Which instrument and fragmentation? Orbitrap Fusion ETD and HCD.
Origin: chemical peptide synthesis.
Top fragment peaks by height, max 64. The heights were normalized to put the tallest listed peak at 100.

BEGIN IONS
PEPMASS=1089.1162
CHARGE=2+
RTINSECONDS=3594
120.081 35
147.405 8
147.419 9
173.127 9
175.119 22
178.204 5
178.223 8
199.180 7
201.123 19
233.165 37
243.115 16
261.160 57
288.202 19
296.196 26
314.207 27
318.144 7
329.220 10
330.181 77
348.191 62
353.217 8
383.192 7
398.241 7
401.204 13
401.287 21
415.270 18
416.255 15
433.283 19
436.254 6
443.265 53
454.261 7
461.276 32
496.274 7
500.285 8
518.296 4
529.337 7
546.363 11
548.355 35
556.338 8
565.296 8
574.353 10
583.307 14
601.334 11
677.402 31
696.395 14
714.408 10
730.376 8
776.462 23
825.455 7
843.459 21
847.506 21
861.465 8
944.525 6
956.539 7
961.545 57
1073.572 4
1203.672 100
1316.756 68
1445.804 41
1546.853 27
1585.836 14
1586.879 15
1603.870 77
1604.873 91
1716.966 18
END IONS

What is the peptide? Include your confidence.
* FLSLLGTEIIENAVEFILR, very high, 99%

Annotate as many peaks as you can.
120.081 imm. F
173.127 int. LS-CO
175.119 y1
201.123 int. LS
233.165 a2
261.160 b2
288.202 y2
296.196 int. LSL-H2O
314.207 int. LSL
330.181 b3-H2O
348.191 b3
401.204 int. LGTE
401.287 y3
433.283 a4
443.265 b4-H2O
461.276 b4
548.355 y4
677.402 y5
776.462 y6
843.459 b8-H2O
847.506 y7
861.465 b8
944.525 y8-NH3
956.539 b9-H2O
961.545 y8
1203.672 y10
1316.756 y11
1445.804 y12
1546.853 y13
1603.870 y14
1604.873 y14 M+1
1716.966 y15

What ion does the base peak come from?
m/z 1203.672 is due to y10, that is, the last 10 residues (IENAVEFILR), charge 1+.

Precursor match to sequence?
The deviation from the calculated m/z of 1089.1145 is +1.6 ppm.